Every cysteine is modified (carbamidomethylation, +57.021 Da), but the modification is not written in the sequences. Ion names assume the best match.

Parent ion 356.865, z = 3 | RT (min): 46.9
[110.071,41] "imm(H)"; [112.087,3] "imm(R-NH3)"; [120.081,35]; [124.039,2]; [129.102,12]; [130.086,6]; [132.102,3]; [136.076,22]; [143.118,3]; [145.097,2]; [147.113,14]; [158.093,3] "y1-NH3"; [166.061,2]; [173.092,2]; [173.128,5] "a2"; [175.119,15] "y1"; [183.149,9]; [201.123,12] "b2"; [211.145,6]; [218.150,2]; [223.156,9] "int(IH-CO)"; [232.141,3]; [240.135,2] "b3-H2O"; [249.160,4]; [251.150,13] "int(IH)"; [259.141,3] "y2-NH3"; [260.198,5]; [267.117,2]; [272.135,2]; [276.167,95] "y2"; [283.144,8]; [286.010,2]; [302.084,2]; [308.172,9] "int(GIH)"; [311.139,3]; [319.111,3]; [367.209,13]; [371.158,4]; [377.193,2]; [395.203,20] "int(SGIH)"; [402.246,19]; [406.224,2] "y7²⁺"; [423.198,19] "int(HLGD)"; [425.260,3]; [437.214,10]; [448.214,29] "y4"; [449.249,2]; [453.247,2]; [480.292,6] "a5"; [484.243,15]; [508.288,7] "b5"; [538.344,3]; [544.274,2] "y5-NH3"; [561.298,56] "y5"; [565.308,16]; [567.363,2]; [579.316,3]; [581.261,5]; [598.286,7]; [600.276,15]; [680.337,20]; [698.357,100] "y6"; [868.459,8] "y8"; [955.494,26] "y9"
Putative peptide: ISGIHLGDTR, 99%
Mods: none; Monoisotopic mass: 1067.5724 Da; Precursor neutral mass: 1067.573 Da; Cleavage: one end was not made by the enzyme

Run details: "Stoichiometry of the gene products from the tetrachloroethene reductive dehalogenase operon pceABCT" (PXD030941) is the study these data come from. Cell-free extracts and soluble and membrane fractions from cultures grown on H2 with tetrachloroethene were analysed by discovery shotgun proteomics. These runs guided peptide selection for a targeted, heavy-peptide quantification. The protease used was trypsin. These spectra were measured on Orbitrap Exploris 480.